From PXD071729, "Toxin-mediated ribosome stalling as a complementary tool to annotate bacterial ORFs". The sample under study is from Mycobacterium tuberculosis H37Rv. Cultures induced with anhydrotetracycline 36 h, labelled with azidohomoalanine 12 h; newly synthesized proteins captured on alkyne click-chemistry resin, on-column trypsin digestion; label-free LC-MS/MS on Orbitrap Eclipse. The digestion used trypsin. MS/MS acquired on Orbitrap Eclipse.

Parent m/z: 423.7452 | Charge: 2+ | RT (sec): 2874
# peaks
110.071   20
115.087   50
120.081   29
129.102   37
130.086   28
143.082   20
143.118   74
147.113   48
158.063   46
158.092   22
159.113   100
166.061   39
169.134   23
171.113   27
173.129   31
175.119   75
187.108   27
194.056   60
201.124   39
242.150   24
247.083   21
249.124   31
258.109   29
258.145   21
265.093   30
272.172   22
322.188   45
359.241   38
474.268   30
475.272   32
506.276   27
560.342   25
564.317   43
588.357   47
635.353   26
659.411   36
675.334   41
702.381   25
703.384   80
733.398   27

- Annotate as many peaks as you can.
  143.118 a2, 158.092 y1-NH3, 171.113 b2, 175.119 y1, 242.150 b3, 272.172 y2, 506.276 y4, 733.398 y7

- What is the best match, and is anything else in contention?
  {"LGAVAYPR": "99%"}
Probably co-isolated: AADLDLAR, 2+, precursor 422.73. Ions: 143.082 b2, 258.109 b3, 359.241 y3, 474.268 y4, 702.381 y6